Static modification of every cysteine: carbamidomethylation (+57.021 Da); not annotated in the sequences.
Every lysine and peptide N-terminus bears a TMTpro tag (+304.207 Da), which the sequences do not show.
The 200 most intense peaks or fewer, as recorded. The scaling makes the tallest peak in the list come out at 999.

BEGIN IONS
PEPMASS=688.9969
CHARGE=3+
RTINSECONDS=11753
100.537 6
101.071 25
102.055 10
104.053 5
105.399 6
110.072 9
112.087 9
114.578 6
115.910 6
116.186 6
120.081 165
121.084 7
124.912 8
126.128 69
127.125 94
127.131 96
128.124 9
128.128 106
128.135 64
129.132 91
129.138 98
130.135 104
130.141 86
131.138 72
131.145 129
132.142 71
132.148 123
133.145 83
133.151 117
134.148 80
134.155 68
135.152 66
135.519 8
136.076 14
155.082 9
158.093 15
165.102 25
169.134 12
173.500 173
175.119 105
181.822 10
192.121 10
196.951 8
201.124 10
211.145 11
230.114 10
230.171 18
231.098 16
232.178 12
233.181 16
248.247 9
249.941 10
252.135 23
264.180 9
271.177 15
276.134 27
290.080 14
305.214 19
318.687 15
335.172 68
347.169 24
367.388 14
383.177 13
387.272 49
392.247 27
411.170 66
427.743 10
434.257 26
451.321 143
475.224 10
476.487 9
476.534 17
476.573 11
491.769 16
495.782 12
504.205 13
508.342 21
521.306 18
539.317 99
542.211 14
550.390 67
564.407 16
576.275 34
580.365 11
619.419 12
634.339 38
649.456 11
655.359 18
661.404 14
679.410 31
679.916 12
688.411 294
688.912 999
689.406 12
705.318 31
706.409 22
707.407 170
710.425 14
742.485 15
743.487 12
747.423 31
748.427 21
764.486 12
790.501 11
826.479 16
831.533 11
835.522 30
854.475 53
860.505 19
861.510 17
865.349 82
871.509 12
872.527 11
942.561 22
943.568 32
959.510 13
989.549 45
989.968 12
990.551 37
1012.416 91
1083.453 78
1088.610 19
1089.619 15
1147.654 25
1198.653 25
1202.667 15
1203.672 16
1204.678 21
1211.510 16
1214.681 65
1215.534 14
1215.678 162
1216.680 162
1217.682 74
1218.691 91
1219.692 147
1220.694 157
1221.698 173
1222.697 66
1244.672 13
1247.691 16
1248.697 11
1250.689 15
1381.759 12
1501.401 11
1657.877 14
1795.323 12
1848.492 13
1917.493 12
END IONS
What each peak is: y1 (175.119), y3 (347.169), y4 (475.224), y5 (576.275), y6 (705.318), y7 (865.349), y8 (1012.416), y9 (1083.453), y10 (1211.510), b1 (392.247), b2 (539.317), b4 (707.407), b5 (854.475), y1-NH3 (158.093), b2-H2O (521.306), a4 (679.410), a5 (826.479), immonium Q (101.071), immonium E (102.055), immonium R-NH3 (112.087), immonium F (120.081), whole tag (305.214), reporter ion (126.128), reporter ion (127.125), reporter ion (127.131), reporter ion (128.124), reporter ion (128.128), reporter ion (128.135), reporter ion (129.132), reporter ion (129.138), reporter ion (130.135), reporter ion (130.141), reporter ion (131.138), reporter ion (131.145), reporter ion (132.142), reporter ion (132.148), reporter ion (133.145), reporter ion (133.151), reporter ion (134.148), reporter ion (134.155), reporter ion (135.152), immonium F 13C (121.084)
Best hit: SFPAFQAFCETQGDR
How sure: 0.99
Alternative assignments: -
Elemental formula: C85[13C]7H134N22[15N]2O28S
Monoisotopic mass: 2063.9696 Da
Error: -0.3 ppm
Share of listed intensity explained: 39%
Observed mass: 2063.969 Da
Probable second peptide in the scan: EAEILEVLR/2 at m/z 688.41, with y3 (387.272), b3 (634.339), y6 (742.485), b4 (747.423), b5 (860.505), y8 (942.561), b6 (989.549)

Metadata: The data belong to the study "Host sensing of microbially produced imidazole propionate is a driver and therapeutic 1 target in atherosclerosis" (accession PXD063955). Organism of origin: Mus musculus. Proteolysis: trypsin. Mass spectrometer Orbitrap Fusion, fragmentation HCD.